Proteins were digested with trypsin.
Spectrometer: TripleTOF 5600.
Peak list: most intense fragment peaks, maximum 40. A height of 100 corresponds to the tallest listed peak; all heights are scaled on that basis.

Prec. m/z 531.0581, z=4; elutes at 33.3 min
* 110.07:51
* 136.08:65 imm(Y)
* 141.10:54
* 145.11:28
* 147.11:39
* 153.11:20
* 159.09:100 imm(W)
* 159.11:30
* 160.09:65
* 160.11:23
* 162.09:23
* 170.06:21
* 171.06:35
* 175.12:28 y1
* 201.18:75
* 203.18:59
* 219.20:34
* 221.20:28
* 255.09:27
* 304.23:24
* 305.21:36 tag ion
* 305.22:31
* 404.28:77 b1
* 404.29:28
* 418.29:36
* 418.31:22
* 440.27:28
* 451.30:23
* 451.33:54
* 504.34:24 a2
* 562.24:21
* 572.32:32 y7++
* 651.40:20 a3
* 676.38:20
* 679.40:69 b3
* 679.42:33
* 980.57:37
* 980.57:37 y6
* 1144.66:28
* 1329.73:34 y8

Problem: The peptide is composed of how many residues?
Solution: Its length is 12 residues.

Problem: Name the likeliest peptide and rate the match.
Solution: (+304.21)-VQFLWYGTTNK(+304.21)R (secure)

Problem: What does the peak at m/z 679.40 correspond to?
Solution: m/z 679.40 is labelled b3, which refers to the first 3 residues (VQF), charge 1+.